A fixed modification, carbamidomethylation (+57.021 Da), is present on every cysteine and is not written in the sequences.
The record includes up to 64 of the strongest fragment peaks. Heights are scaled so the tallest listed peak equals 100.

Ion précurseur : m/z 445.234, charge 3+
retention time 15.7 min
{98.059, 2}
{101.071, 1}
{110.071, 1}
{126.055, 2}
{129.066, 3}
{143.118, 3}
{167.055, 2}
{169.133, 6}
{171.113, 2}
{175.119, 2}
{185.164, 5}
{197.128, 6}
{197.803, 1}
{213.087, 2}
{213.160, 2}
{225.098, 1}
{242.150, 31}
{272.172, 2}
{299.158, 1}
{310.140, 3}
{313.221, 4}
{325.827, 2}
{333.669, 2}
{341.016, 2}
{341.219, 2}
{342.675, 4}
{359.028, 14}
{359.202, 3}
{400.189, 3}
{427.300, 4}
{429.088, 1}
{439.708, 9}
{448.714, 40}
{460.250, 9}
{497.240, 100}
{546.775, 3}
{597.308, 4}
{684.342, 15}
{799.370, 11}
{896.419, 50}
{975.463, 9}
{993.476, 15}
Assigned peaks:
175.119	y1
272.172	y2
359.202	y3
460.250	y4
597.308	y5
299.158	y5^2
684.342	y6
342.675	y6^2
799.370	y7
400.189	y7^2
896.419	y8
448.714	y8^2
993.476	y9
497.240	y9^2
546.775	y10^2
129.066	b2
242.150	b3
341.219	b4
333.669	y6-18^2
439.708	y8-18^2
975.463	y9-18
101.071	a2
313.221	a4
143.118	int GI-28
169.133	int VP-28
171.113	int GI
185.164	int IV-28
197.128	int VP
213.087	int PD
213.160	int IV
225.098	int SH
310.140	int PPD
110.071	imm H
Best candidate: AGIVPPDSHTSPR
Confidence: almost certain
Formula: C57H92N18O19; Calculated mass: 1332.6786 Da; Intensity explained: 92%; Bonds covered: 11 of 12; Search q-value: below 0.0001; Protein's organism: Sordaria macrospora; Order not fixed by the main ion series: A1-G2

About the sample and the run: The sample originates from Sordaria macrospora. Sample conditions: strain: R19027 (wild type); genotype: wild type; genome: PRJNA391581; material: mycelium; time: 7 days; medium: BMM liquid medium; method: trypsin digestion, pH 8. The digesting enzyme was trypsin.